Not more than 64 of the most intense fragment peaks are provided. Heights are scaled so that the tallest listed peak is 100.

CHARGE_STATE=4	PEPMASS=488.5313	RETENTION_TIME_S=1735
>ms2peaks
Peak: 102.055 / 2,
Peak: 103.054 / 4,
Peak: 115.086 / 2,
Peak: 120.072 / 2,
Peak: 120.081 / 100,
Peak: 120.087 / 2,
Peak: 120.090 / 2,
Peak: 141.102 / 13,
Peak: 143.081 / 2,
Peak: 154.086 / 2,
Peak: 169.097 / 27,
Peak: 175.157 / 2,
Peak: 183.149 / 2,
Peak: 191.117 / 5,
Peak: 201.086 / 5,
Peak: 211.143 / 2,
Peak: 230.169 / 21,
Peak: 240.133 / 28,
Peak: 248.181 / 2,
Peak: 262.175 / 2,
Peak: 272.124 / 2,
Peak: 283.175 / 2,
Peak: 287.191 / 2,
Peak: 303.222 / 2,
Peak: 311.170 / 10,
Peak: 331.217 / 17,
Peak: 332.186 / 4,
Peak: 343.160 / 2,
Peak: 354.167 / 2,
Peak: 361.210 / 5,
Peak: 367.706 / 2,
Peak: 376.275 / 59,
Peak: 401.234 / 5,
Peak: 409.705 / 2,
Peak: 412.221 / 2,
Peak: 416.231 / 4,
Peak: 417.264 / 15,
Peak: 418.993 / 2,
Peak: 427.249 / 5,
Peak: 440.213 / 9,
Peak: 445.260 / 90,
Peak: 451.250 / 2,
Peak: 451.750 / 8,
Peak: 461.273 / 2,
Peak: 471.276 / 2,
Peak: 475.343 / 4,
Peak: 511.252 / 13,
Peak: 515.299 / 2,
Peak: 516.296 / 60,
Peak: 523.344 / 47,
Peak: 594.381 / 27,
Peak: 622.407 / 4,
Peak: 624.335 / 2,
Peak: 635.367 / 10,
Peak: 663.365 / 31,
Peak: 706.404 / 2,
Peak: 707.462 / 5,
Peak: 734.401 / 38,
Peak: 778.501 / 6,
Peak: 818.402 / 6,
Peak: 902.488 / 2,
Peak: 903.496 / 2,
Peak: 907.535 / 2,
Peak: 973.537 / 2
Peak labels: y1 = 376.275 | y2 = 523.344 | y2^2 = 262.175 | y3 = 594.381 | y4 = 707.462 | y5 = 778.501 | y6 = 907.535 | b1 = 331.217 | b2 = 445.260 | b3 = 516.296 | b4 = 663.365 | b5 = 734.401 | b7 = 902.488 | b8 = 973.537 | b2-H2O = 427.249 | a1 = 303.222 | a2 = 417.264 | a4 = 635.367 | a5 = 706.404 | int. AA-CO = 115.086 | int. AP-CO = 141.102 | int. AA = 143.081 | int. AP = 169.097 | int. AE = 201.086 | int. APA = 240.133 | int. AAE = 272.124 | int. APAA = 311.170 | int. AAAE = 343.160 | int. PAAAE = 440.213 | int. PAAAEA = 511.252 | E immonium = 102.055 | F immonium = 120.081 | cleaved tag = 230.169 | b7 13C = 903.496
Top hit: (+229.16)-TNAFAPAAAEALAFK(+229.16) (99%)
PTMs: a TMT 6/10/11-plex tag on the N-terminus and a TMT 6/10/11-plex tag on K15; Chemical formula: C85[13C]8H145N19[15N]2O24; Theoretical neutral mass: 1950.0980 Da; Precursor error: -1.0 ppm; Intensity explained: 88%; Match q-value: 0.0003; Measured neutral mass: 1950.096 Da; Order not shown by the fragments: P6-A7

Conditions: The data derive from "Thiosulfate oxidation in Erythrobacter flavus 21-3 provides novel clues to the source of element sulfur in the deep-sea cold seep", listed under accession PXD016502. Species: Qipengyuania flava. Protein cleavage by trypsin. Tandem mass spectra were obtained on Q Exactive Plus by means of HCD fragmentation.